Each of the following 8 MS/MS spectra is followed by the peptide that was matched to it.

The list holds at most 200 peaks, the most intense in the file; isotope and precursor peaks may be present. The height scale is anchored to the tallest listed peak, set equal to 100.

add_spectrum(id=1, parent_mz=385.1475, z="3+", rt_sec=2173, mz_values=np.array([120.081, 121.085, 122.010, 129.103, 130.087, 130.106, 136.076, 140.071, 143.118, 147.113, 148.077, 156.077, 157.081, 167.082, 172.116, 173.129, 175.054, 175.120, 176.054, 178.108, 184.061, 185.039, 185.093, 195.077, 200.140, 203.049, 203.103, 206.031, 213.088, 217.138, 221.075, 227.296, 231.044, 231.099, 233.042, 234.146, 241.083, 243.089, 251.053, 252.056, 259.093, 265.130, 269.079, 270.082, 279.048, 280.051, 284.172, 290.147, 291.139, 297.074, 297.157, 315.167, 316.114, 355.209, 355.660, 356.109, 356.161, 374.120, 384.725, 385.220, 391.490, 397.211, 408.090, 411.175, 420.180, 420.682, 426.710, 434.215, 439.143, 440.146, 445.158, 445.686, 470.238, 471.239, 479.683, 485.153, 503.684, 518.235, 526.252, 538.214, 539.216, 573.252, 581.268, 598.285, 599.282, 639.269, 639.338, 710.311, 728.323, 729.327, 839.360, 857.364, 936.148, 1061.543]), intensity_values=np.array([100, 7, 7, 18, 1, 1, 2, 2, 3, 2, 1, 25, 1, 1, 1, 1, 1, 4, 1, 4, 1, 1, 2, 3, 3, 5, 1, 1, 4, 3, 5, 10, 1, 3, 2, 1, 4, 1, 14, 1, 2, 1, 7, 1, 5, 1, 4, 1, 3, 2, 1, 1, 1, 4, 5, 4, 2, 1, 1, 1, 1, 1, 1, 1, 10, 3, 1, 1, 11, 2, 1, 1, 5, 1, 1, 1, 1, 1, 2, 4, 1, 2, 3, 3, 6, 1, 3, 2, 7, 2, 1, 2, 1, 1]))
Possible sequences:
#1 FC[Methylthio]EEEDAKH	0.99
Chemical formula: C47H68N12O18S2
Calculated mass: 1152.4216 Da
Error: -0.8 ppm
Intensity explained: 65%
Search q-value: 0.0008
Peak annotations:
| m/z | ion |
|---|---|
| 120.081 | F immonium |
| 156.077 | y1 |
| 251.053 | internal C[Methylthio]E-CO |
| 420.180 | y7-H2O²⁺ |
| 121.085 | F immonium iso1 |
| 269.079 | a2 |
| 728.323 | y6 |
| 599.282 | y5 |
| 470.238 | y4 |
| 355.660 | y6-H2O²⁺ |
| 279.048 | internal C[Methylthio]E |
| 355.209 | y3 |
| 356.109 | internal EED-H2O |
| 241.083 | internal EE-H2O |
| 178.108 | y3²⁺ |
| 284.172 | y2 |
| 291.139 | y5-H2O²⁺ |
| 200.140 | internal AK |
| 420.682 | y7-H2O²⁺ iso1 |
| 581.268 | y5-H2O |
| 231.099 | internal EE-CO |
| 710.311 | y6-H2O |
| 259.093 | internal EE |
| 729.327 | y6 iso1 |
| 857.364 | y7 |
| 297.074 | b2 |
| 356.161 | y6-H2O²⁺ iso1 |
| 157.081 | y1 iso1 |
| 408.090 | internal C[Methylthio]EE |
| 503.684 | y8²⁺ |
| 374.120 | internal EED |
| 252.056 | internal C[Methylthio]E-CO iso1 |
| 315.167 | internal DAK |
| 270.082 | a2 iso1 |
| 445.158 | internal EEDA |
| 839.360 | y7-H2O |
| 280.051 | internal C[Methylthio]E iso1 |
| 316.114 | internal EDA |
| 471.239 | y4 iso1 |

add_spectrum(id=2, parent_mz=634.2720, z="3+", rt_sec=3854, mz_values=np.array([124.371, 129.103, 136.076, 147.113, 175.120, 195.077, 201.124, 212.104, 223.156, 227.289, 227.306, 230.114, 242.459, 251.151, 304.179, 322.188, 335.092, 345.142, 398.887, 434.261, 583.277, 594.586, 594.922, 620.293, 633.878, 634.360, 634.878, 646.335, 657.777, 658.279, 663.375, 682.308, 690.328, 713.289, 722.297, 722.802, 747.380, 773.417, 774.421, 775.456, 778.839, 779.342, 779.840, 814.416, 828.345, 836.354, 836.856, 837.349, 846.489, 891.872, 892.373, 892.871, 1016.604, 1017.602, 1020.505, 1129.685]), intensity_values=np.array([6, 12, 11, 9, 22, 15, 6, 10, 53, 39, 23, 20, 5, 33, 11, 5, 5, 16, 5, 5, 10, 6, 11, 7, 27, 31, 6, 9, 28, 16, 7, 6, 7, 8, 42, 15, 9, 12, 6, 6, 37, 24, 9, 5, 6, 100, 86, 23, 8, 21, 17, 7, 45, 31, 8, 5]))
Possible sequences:
#1 TQDLEC[Methylthio]C[Methylthio]SRPETVATR	0.90
Chemical formula: C73H125N23O28S4
Calculated mass: 1899.7947 Da
Error: -0.3 ppm
Intensity explained: 50%
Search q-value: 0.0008
Peak annotations:
| m/z | ion |
|---|---|
| 836.354 | y14²⁺ |
| 836.856 | y14²⁺ iso1 |
| 722.297 | y12²⁺ |
| 778.839 | y13²⁺ |
| 657.777 | y11²⁺ |
| 779.342 | y13²⁺ iso1 |
| 175.120 | y1 |
| 891.872 | y15-NH3²⁺ |
| 230.114 | b2 |
| 892.373 | y15-NH3²⁺ iso1 |
| 658.279 | y11²⁺ iso1 |
| 345.142 | b3 |
| 722.802 | y12²⁺ iso1 |
| 773.417 | y7 |
| 212.104 | b2-H2O |
| 583.277 | y10²⁺ |
| 779.840 | y13²⁺ iso2 |
| 713.289 | y12-H2O²⁺ |
| 892.871 | y15-NH3²⁺ iso2 |
| 774.421 | y7 iso1 |
| 201.124 | internal TV |

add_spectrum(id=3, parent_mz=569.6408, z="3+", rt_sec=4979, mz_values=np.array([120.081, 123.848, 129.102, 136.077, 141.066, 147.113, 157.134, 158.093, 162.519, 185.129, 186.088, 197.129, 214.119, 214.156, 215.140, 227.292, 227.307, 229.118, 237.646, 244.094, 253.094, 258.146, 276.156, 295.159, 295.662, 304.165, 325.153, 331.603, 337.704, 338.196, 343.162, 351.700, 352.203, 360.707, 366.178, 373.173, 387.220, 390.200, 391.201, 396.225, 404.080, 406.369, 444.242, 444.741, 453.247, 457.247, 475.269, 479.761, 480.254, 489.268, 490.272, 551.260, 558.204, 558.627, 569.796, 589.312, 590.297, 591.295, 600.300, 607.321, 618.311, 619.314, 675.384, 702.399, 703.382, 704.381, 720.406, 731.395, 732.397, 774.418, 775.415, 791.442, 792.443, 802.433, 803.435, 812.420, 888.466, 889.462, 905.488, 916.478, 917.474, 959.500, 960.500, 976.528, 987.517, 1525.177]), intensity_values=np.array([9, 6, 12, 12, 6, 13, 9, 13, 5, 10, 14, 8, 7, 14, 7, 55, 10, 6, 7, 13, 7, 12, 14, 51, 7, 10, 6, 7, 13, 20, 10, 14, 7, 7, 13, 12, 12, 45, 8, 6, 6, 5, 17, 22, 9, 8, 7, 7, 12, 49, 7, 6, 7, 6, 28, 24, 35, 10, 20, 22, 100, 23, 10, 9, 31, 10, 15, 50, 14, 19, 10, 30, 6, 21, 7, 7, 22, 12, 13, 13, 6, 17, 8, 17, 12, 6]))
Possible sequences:
#1 QILHDIANALEVNEK	0.99
Chemical formula: C74H123N21O25
Calculated mass: 1705.8999 Da
Error: +0.4 ppm
Intensity explained: 80%
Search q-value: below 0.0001
Peak annotations:
| m/z | ion |
|---|---|
| 618.311 | y5 |
| 295.159 | b5-H2O²⁺ |
| 731.395 | y6 |
| 489.268 | y4 |
| 390.200 | y3 |
| 590.297 | b5-NH3 |
| 703.382 | b6-NH3 |
| 791.442 | b7 |
| 589.312 | b5-H2O |
| 619.314 | y5 iso1 |
| 607.321 | b5 |
| 888.466 | b8-NH3 |
| 802.433 | y7 |
| 600.300 | y5-H2O |
| 774.418 | b7-NH3 |
| 959.500 | b9-NH3 |
| 444.242 | b8-H2O²⁺ |
| 976.528 | b9 |
| 720.406 | b6 |
| 351.700 | b6-H2O²⁺ |
| 214.156 | a2 |
| 276.156 | y2 |
| 732.397 | y6 iso1 |
| 186.088 | internal AN |
| 244.094 | internal NE |
| 905.488 | b8 |
| 147.113 | y1 |
| 916.478 | y8 |
| 366.178 | internal LHD |
| 158.093 | internal AN-CO |
| 373.173 | y3-NH3 |
| 258.146 | y2-H2O |
| 480.254 | b9-NH3²⁺ |
| 889.462 | b8-NH3 iso1 |
| 387.220 | b7-H2O²⁺ |
| 987.517 | y9 |
| 129.102 | y1-H2O |
| 775.415 | b7-NH3 iso1 |
| 304.165 | b5²⁺ |
| 591.295 | b5-NH3 iso1 |
| 704.381 | b6-NH3 iso1 |
| 343.162 | internal EVN |
| 185.129 | internal IA |
| 702.399 | b6-H2O |
| 157.134 | internal IA-CO |
| 453.247 | b8²⁺ |
| 960.500 | b9-NH3 iso1 |
| 391.201 | y3 iso1 |
| 803.435 | y7 iso1 |
| 490.272 | y4 iso1 |
| 214.119 | internal VN |
| 237.646 | b4-H2O²⁺ |
| 479.761 | b9-H2O²⁺ |
| 253.094 | internal HD |
| 352.203 | b6-H2O²⁺ iso1 |
| 295.662 | b5-H2O²⁺ iso1 |
| 475.269 | b4-NH3 |
| 360.707 | b6²⁺ |
| 792.443 | b7 iso1 |
| 229.118 | internal DI |
| 325.153 | internal EVN-H2O |
| 917.474 | y8 iso1 |
| 396.225 | b7²⁺ |

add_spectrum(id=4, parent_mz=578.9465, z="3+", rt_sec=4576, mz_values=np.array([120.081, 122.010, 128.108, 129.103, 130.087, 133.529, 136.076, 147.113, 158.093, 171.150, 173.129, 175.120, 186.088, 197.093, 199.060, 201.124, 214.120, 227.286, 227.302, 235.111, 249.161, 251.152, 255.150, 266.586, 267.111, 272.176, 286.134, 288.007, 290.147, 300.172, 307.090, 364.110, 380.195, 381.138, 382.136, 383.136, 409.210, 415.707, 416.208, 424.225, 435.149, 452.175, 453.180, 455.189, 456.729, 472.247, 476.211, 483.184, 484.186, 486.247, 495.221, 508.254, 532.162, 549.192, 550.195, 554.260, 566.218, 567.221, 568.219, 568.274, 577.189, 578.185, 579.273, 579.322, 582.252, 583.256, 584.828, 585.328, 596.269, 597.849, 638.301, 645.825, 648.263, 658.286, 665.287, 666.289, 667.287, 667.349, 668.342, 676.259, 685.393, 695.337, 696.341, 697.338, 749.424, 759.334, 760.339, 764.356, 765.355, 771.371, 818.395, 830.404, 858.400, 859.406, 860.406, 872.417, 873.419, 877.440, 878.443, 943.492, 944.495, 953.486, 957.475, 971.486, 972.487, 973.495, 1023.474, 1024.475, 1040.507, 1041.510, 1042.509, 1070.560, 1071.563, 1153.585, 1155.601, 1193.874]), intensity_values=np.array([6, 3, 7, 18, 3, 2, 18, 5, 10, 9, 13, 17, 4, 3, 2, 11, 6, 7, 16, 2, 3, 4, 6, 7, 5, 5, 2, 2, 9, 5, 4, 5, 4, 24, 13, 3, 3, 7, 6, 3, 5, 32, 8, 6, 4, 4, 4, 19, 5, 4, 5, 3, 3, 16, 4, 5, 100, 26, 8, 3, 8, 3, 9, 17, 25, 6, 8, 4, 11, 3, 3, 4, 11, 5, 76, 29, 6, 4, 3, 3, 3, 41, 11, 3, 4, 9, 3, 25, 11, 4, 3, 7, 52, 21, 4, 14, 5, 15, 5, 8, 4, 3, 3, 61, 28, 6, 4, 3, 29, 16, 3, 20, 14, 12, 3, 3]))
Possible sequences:
#1 VTDEHIYLVVNAGC[Methylthio]R	0.99
Chemical formula: C74H119N21O23S2
Calculated mass: 1733.8229 Da
Error: -3.0 ppm
Intensity explained: 75%
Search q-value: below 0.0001
Peak annotations:
| m/z | ion |
|---|---|
| 566.218 | y5 |
| 665.287 | y6 |
| 971.486 | b8 |
| 858.400 | b7 |
| 695.337 | b6 |
| 452.175 | y4 |
| 666.289 | y6 iso1 |
| 1040.507 | y9 |
| 972.487 | b8 iso1 |
| 567.221 | y5 iso1 |
| 582.252 | b5 |
| 764.356 | y7 |
| 381.138 | y3 |
| 859.406 | b7 iso1 |
| 1070.560 | b9 |
| 483.184 | internal TDEH |
| 136.076 | Y immonium |
| 175.120 | y1 |
| 549.192 | y5-NH3 |
| 1041.510 | y9 iso1 |
| 877.440 | y8 |
| 1071.563 | b9 iso1 |
| 382.136 | internal DEH |
| 173.129 | a2 |
| 1153.585 | y10 |
| 765.355 | y7 iso1 |
| 648.263 | y6-NH3 |
| 201.124 | b2 |
| 696.341 | b6 iso1 |
| 158.093 | y1-NH3 |
| 568.219 | y5 iso2 |
| 453.180 | y4 iso1 |
| 943.492 | a8 |
| 830.404 | a7 |
| 214.120 | internal VN |
| 583.256 | b5 iso1 |
| 667.287 | y6 iso2 |
| 973.495 | b8 iso2 |
| 495.221 | internal DEHI |
| 878.443 | y8 iso1 |
| 364.110 | y3-NH3 |
| 554.260 | a5 |
| 484.186 | internal TDEH iso1 |
| 267.111 | internal EH |
| 435.149 | y4-NH3 |
| 645.825 | y11²⁺ |
| 860.406 | b7 iso2 |
| 486.247 | b8²⁺ |
| 307.090 | y2-NH3 |
| 1023.474 | y9-NH3 |
| 944.495 | a8 iso1 |
| 251.152 | internal HI |
| 186.088 | internal NA |
| 380.195 | internal EHI |
| 550.195 | y5-NH3 iso1 |
| 1024.475 | y9-NH3 iso1 |
| 1042.509 | y9 iso2 |
| 697.338 | b6 iso2 |
| 383.136 | internal DEH iso1 |

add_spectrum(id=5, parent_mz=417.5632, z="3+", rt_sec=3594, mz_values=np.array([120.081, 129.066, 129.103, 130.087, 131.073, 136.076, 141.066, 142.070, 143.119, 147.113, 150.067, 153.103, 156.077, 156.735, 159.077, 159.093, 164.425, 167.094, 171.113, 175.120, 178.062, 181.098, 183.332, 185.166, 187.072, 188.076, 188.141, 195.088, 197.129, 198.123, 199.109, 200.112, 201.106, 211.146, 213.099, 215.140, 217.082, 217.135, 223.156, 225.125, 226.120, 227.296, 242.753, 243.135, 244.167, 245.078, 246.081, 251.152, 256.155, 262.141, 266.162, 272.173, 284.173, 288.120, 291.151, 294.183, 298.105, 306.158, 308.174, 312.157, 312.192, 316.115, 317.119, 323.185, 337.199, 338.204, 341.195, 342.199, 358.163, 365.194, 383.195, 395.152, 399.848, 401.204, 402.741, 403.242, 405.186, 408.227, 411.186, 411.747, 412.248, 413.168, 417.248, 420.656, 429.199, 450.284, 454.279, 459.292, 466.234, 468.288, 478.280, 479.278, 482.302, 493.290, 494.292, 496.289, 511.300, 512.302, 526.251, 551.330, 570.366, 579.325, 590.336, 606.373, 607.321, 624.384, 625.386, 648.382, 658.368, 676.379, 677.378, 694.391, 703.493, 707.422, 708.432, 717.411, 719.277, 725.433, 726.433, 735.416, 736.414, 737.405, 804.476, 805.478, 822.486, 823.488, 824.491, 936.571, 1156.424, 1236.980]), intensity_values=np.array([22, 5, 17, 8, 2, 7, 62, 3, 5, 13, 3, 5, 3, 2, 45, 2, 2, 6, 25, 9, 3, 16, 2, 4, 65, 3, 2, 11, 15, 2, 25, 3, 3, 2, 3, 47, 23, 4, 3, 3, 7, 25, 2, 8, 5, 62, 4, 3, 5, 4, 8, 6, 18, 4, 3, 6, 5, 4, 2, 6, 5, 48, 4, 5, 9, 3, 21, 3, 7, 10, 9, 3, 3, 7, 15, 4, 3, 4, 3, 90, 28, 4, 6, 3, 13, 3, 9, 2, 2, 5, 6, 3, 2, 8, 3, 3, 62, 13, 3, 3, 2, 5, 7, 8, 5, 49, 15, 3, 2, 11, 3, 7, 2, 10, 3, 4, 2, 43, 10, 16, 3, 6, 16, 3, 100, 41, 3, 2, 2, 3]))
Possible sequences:
#1 ADEIPTLGLGHK	0.99
Chemical formula: C55H91N15O18
Calculated mass: 1249.6667 Da
Error: +0.9 ppm
Intensity explained: 74%
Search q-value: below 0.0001
Peak annotations:
| m/z | ion |
|---|---|
| 822.486 | y8 |
| 411.747 | y8²⁺ |
| 187.072 | b2 |
| 511.300 | y5 |
| 245.078 | internal DE |
| 624.384 | y6 |
| 316.115 | b3 |
| 215.140 | internal TL |
| 159.077 | a2 |
| 725.433 | y7 |
| 823.488 | y8 iso1 |
| 412.248 | y8²⁺ iso1 |
| 171.113 | internal LG |
| 199.109 | internal PT |
| 217.082 | internal DE-CO |
| 341.195 | y3 |
| 284.173 | y2 |
| 129.103 | y1-H2O |
| 181.098 | internal PT-H2O |
| 804.476 | y8-H2O |
| 625.386 | y6 iso1 |
| 197.129 | internal TL-H2O |
| 402.741 | y8-H2O²⁺ |
| 512.302 | y5 iso1 |
| 147.113 | y1 |
| 429.199 | b4 |
| 195.088 | internal GH |
| 707.422 | y7-H2O |
| 726.433 | y7 iso1 |
| 365.194 | internal GLGH |
| 454.279 | y4 |
| 130.087 | y1-NH3 |
| 266.162 | y2-H2O |
| 243.135 | internal EI |
| 401.204 | a4 |
| 358.163 | internal DEI |
| 167.094 | internal GH-CO |
| 294.183 | internal IPT-H2O |
| 468.288 | y9²⁺ |
| 256.155 | y5²⁺ |
| 298.105 | b3-H2O |
| 323.185 | y3-H2O |
| 143.119 | internal LG-CO |
| 312.192 | internal IPT |
| 288.120 | a3 |
| 246.081 | internal DE iso1 |
| 403.242 | y8-H2O²⁺ iso1 |
| 317.119 | b3 iso1 |
| 411.186 | b4-H2O |
| 188.076 | b2 iso1 |
| 824.491 | y8 iso2 |
| 708.432 | y7-H2O iso1 |
| 526.251 | b5 |
| 200.112 | internal PT iso1 |
| 342.199 | y3 iso1 |
| 225.125 | internal EI-H2O |
| 805.478 | y8-H2O iso1 |
| 482.302 | internal PTLGL |
| 308.174 | internal LGH |
| 211.146 | internal IP |

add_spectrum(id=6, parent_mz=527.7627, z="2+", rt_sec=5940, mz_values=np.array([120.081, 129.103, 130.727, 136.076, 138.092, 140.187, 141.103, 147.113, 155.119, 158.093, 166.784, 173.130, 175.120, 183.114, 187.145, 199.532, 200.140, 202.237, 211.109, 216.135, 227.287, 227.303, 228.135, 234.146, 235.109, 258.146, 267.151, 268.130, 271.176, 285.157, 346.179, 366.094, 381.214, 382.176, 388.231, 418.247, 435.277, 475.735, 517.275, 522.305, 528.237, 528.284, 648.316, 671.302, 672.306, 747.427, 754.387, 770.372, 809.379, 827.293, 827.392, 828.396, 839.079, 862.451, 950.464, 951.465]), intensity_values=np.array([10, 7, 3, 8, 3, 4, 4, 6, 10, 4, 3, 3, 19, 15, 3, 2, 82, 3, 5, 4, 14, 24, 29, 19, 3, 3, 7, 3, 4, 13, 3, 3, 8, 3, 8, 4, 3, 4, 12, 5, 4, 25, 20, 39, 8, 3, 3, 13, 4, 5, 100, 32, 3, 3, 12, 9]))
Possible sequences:
#1 NLGVC[Methylthio]SFLR	0.99
Chemical formula: C45H75N13O12S2
Calculated mass: 1053.5100 Da
Error: +0.8 ppm
Intensity explained: 58%
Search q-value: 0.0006
Peak annotations:
| m/z | ion |
|---|---|
| 827.392 | y7 |
| 200.140 | a2 |
| 671.302 | y5 |
| 828.396 | y7 iso1 |
| 228.135 | b2 |
| 175.120 | y1 |
| 285.157 | b3 |
| 770.372 | y6 |
| 120.081 | F immonium |
| 672.306 | y5 iso1 |
| 211.109 | b2-NH3 |
| 522.305 | y4 |
| 418.247 | y3-NH3 |
| 809.379 | y7-H2O |
| 158.093 | y1-NH3 |
| 271.176 | y2-NH3 |
| 268.130 | b3-NH3 |
| 235.109 | internal SF |
| 435.277 | y3 |

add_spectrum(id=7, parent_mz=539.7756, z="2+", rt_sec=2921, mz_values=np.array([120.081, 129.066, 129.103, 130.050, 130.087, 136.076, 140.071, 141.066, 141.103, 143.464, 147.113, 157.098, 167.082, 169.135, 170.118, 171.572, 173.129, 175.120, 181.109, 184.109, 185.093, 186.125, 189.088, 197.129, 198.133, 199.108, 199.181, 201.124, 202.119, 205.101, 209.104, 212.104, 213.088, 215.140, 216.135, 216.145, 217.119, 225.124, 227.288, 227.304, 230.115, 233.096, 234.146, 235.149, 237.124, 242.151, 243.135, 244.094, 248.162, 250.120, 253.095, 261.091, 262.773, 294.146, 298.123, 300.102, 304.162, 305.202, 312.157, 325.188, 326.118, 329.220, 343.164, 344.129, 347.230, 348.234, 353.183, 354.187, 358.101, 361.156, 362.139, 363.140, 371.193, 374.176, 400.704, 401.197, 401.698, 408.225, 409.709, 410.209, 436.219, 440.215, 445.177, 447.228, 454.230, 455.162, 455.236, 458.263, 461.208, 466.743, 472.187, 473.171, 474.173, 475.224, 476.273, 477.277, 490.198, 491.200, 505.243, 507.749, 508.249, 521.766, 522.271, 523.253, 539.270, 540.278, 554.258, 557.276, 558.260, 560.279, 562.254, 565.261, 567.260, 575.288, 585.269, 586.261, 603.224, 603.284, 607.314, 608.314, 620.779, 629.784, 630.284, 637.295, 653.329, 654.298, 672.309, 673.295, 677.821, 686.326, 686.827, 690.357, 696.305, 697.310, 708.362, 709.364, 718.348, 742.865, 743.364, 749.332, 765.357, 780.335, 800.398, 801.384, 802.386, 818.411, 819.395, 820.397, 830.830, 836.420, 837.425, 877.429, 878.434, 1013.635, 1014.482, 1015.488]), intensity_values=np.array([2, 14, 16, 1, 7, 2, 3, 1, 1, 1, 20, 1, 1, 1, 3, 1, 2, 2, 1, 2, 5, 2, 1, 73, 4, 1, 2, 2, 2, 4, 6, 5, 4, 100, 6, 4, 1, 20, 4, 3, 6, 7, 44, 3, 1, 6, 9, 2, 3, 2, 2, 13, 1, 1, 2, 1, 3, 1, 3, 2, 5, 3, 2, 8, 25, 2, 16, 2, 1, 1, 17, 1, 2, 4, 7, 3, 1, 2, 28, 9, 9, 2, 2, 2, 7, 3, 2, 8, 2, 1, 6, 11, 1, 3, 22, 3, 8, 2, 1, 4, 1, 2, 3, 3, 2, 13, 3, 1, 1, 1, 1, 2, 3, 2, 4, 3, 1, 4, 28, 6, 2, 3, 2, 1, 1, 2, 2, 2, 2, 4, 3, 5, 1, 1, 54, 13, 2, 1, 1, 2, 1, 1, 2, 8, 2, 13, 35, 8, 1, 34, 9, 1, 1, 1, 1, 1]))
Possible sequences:
#1 EIQTMEISK	0.99
Chemical formula: C45H79N11O17S
Calculated mass: 1077.5376 Da
Error: -0.9 ppm
Intensity explained: 68%
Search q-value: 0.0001
Peak annotations:
| m/z | ion |
|---|---|
| 215.140 | a2 |
| 708.362 | y6 |
| 234.146 | y2 |
| 819.395 | y7-NH3 |
| 836.420 | y7 |
| 409.709 | y7-H2O²⁺ |
| 607.314 | y5 |
| 347.230 | y3 |
| 476.273 | y4 |
| 225.124 | b2-H2O |
| 147.113 | y1 |
| 362.139 | internal TME |
| 129.103 | y1-H2O |
| 353.183 | b3-H2O |
| 261.091 | internal ME |
| 818.411 | y7-H2O |
| 709.364 | y6 iso1 |
| 837.425 | y7 iso1 |
| 243.135 | b2 |
| 410.209 | y7-H2O²⁺ iso1 |
| 490.198 | internal QTME |
| 820.397 | y7-NH3 iso1 |
| 344.129 | internal TME-H2O |
| 458.263 | y4-H2O |
| 233.096 | internal TM |
| 454.230 | b4-H2O |
| 130.087 | y1-NH3 |
| 216.135 | y2-H2O |
| 242.151 | internal IQ |
| 608.314 | y5 iso1 |
| 230.115 | internal QT |
| 212.104 | internal QT-H2O |
| 690.357 | y6-H2O |
| 216.145 | a2 iso1 |
| 585.269 | b5-H2O |
| 205.101 | internal TM-CO |
| 603.284 | b5 |
| 374.176 | internal MEI |
| 477.277 | y4 iso1 |
| 475.224 | internal TMEI |
| 304.162 | y5²⁺ |
| 329.220 | y3-H2O |
| 586.261 | b5-NH3 |
| 235.149 | y2 iso1 |
| 202.119 | internal QT-CO |
| 348.234 | y3 iso1 |
| 201.124 | internal IS |
| 371.193 | b3 |
| 173.129 | internal IS-CO |
| 461.208 | internal MEIS |
| 455.236 | b4-H2O iso1 |
| 575.288 | a5 |
| 354.187 | b3-H2O iso1 |
| 491.200 | internal QTME iso1 |
| 363.140 | internal TME iso1 |
| 466.743 | y8-NH3²⁺ |
| 217.119 | y2-NH3 |
| 361.156 | internal QTM |

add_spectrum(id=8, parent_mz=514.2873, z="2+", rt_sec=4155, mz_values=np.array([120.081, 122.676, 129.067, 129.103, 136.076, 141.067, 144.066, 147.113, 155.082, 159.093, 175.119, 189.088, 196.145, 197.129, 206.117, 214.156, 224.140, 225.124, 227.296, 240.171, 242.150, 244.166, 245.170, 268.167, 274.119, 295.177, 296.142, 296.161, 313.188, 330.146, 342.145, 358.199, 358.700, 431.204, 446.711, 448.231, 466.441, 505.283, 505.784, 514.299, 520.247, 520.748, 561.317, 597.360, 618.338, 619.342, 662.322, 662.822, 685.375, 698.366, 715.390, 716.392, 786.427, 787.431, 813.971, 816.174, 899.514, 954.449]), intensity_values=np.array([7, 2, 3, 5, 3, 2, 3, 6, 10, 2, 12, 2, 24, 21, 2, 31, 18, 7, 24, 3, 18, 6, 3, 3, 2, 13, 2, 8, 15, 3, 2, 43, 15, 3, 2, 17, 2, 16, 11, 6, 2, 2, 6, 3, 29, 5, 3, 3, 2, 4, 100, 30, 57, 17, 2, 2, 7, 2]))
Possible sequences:
#1 QLAPGISWR	0.99
Chemical formula: C47H74N14O12
Calculated mass: 1026.5611 Da
Error: -1.0 ppm
Intensity explained: 77%
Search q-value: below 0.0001
Peak annotations:
| m/z | ion |
|---|---|
| 715.390 | y6 |
| 786.427 | y7 |
| 358.199 | y6²⁺ |
| 214.156 | a2 |
| 716.392 | y6 iso1 |
| 618.338 | y5 |
| 242.150 | b2 |
| 224.140 | b2-H2O |
| 448.231 | y3 |
| 787.431 | y7 iso1 |
| 505.283 | precursor-H2O²⁺ |
| 313.188 | b3 |
| 358.700 | y6²⁺ iso1 |
| 295.177 | b3-H2O |
| 175.119 | y1 |
| 505.784 | precursor-H2O²⁺ iso1 |
| 155.082 | internal PG |
| 296.161 | b3-NH3 |
| 225.124 | b2-NH3 |
| 899.514 | y8 |
| 561.317 | y4 |
| 619.342 | y5 iso1 |
| 698.366 | y6-NH3 |
| 268.167 | internal PGI |
| 431.204 | y3-NH3 |
| 274.119 | internal SW |
| 159.093 | W immonium |

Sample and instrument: The biological source of the sample is Arabidopsis thaliana. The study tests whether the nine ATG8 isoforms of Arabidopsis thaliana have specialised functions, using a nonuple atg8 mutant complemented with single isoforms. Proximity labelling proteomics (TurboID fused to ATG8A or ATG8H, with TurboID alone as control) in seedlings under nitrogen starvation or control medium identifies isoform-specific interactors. Sample conditions: strain: Col-0; material: seedlings, 7-day-old; extract: streptavidin pull-down of biotinylated proteins, on-bead trypsin digest. Protease: trypsin. The instrument was Orbitrap Exploris 480, and the fragmentation method was HCD.